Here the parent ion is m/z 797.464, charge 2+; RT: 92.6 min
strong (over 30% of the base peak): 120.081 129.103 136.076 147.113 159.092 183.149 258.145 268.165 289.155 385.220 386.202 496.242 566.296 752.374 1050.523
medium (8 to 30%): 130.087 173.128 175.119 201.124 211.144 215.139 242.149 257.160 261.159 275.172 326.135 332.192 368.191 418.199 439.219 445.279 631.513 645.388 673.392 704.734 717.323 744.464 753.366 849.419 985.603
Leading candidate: [+42.0106]-GEPLGLLQVTVIQGK - 65% or [+42.0106]-GEPLGLLQVTVIGQK - 30%
The peaks leave doubt about the order of one residue pair.
Observed mass: 1592.913 Da
Peak identities (first sequence):
mz,ion
129.103,y1-H2O
147.113,y1
496.242,b5
645.388,y6
445.279,y4
326.135,b3
439.219,b4
985.603,y9
332.192,y3
744.464,y7
130.087,y1-NH3

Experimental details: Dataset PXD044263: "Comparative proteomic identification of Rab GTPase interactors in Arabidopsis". The sample originates from Arabidopsis thaliana. Sample details: strain: Col-0; material: roots; treatment: naphthyl acetic acid; dose: 5 µM; time: 3 days after treatment (17 days growth); medium: 0.3x Murashige and Skoog, 1% sucrose, liquid; extract: anti-GFP co-immunoprecipitation of crosslinked microsomes. Proteolysis was carried out with trypsin. Measurements were performed with Q Exactive as the instrument.